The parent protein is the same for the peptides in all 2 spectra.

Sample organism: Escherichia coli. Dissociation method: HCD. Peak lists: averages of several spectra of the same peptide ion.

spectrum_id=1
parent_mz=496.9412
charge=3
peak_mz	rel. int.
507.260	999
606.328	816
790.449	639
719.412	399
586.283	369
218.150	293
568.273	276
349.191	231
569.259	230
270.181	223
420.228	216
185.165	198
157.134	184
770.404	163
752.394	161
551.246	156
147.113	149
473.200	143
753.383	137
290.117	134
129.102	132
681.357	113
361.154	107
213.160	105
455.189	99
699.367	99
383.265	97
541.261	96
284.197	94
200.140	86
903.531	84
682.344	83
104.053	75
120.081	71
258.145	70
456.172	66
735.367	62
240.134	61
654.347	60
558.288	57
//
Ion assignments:
147.113	y1+
218.150	y2+
349.191	y3+
420.228	y4+
507.260	y5+
606.328	y6+
719.412	y7+
790.449	y8+
903.531	y9+
473.200	b5+
586.283	b6+
699.367	b7+
770.404	b8+
129.102	y1-H2O+
200.140	y2-H2O+
455.189	b5-H2O+
456.172	b5-NH3+
568.273	b6-H2O+
569.259	b6-NH3+
681.357	b7-H2O+
682.344	b7-NH3+
752.394	b8-H2O+
753.383	b8-NH3+
558.288	a6+
185.165	LV-CO internal
213.160	LV internal
240.134	VSA-H2O internal
258.145	VSA internal
284.197	ALV internal
290.117	SAM internal
361.154	SAMA internal
104.053	imm(M)
Peptide: AGTENLLALVSAMAK
Certainty: secure

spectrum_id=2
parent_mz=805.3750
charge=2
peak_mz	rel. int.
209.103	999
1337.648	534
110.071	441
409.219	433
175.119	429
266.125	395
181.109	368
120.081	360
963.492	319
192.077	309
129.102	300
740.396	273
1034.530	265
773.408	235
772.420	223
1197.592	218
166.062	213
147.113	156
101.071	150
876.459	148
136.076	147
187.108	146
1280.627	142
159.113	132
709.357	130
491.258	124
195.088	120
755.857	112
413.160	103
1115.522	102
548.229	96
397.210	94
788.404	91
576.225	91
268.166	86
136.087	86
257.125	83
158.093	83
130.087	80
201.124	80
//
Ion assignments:
175.119	y1+
409.219	y3+
876.459	y8+
963.492	y9+
1034.530	y10+
1197.592	y11+
209.103	b2+
266.125	b3+
413.160	b4+
576.225	b5+
158.093	y1-NH3+
1280.627	y12-CH4SO+
1337.648	y13-CH4SO+
181.109	a2+
548.229	a5+
195.088	HG internal
397.210	PALD internal
110.071	imm(H)
120.081	imm(F)
136.076	imm(Y)
Peptide: AHGM[Oxidation]YASAPALDFSR
Certainty: secure

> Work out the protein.
D-tagatose-1,6-bisphosphate aldolase subunit GatY (gatY, P0C8J6).

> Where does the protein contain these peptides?
AGTENLLALVSAMAK (57-71), AHGMYASAPALDFSR (179-193).

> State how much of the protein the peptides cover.
In residues: 30 of 284, or 11%.